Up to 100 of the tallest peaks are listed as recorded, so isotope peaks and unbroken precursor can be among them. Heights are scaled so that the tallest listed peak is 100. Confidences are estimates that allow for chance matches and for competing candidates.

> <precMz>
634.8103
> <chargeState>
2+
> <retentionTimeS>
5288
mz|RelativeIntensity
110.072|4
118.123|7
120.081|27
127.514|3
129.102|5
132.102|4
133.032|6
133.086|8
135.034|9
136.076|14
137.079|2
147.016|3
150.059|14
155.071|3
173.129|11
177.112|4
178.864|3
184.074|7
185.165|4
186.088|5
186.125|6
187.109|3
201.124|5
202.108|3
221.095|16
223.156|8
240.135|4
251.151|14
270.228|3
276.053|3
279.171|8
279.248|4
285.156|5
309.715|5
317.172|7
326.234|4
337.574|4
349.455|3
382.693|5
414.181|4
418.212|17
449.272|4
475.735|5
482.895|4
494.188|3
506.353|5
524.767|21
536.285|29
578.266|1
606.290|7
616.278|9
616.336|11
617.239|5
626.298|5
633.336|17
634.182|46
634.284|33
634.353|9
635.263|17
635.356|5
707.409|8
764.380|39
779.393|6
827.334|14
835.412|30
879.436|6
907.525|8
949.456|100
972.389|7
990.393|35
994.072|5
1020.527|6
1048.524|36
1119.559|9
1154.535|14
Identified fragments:
m/z 150.06: y1 +M
m/z 221.10: y2 +A
m/z 251.15: b2 +HL
m/z 536.29: b5 +LGD
m/z 317.17: b6^2 +P
m/z 764.38: b7 +M
m/z 382.69: b7^2
m/z 835.41: b8 +A
m/z 418.21: b8^2
m/z 949.46: b9 +N
m/z 1048.52: b10 +V
m/z 524.77: b10^2
m/z 1119.56: b11 +A
m/z 223.16: a2
m/z 1020.53: a10
m/z 626.30: p-17^2
m/z 186.09: AN internal
m/z 285.16: ANV internal
m/z 414.18: PMAN internal
m/z 110.07: Imm-H
Suggested sequence: HLLGDPMANVAM
Confidence: 99%
Modifications: none
Calculated mass: 1267.6053 Da
Mass error: +0.6 ppm
Bond coverage: 8 of 11
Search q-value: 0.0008
Source protein: Protein YIF1A (YIF1A, O95070)
Precursor neutral mass: 1267.606 Da
Stretches of unproven order: H1-L2, L3-D5

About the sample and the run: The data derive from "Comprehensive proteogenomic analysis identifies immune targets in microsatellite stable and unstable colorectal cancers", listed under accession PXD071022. In terms of species, the sample is from Homo sapiens. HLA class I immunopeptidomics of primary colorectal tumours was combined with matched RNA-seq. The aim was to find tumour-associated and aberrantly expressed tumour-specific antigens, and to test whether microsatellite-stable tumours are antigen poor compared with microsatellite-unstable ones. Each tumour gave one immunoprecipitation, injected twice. The peptides were measured without protease digestion. Instrument of acquisition: Orbitrap Ascend.